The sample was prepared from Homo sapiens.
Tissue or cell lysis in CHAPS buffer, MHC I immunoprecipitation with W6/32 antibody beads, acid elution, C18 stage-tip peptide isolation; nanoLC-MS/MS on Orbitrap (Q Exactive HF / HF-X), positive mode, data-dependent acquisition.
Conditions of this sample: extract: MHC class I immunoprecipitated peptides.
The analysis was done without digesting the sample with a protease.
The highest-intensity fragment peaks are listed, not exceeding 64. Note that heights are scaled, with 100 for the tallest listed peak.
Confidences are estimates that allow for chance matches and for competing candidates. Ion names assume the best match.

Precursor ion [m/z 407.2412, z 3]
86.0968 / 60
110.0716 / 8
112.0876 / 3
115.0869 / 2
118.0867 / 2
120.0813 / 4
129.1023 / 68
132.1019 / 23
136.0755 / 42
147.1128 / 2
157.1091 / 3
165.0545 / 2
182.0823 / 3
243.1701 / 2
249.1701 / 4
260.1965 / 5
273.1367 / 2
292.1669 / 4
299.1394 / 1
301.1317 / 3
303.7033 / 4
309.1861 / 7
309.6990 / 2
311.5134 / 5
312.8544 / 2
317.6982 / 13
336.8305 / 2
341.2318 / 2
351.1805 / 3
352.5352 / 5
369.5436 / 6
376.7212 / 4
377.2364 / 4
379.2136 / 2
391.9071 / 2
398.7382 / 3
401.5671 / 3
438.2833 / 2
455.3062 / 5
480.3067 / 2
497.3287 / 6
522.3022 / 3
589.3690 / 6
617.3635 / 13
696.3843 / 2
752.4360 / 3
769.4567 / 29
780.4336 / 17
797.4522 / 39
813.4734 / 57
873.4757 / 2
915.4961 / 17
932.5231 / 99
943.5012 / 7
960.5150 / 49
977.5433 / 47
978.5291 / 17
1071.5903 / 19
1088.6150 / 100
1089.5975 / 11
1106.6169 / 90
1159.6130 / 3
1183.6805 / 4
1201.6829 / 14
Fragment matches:
132.1019 y1
260.1965 y2
341.2318 b3
497.3287 b4
249.1701 b4(2+)
317.6982 b5(2+)
797.4522 b6
960.5150 b7
1088.6150 b8
243.1701 y2-17
480.3067 b4-17
617.3635 b5-17
309.1861 b5-17(2+)
780.4336 b6-17
1071.5903 b8-17
769.4567 a6
932.5231 a7
401.5671 parent-17(3+)
273.1367 internal-HY-28
292.1669 internal-YK
301.1317 internal-HY
86.0968 imm L/I
110.0716 imm H
112.0876 imm R-17
136.0755 imm Y
ID: RALRHYYKL - 99%
Modifications: none | Elemental formula: C57H90N18O12 | Precursor error: +2.6 ppm | Explained intensity: 57% | Bonds covered: 6 of 8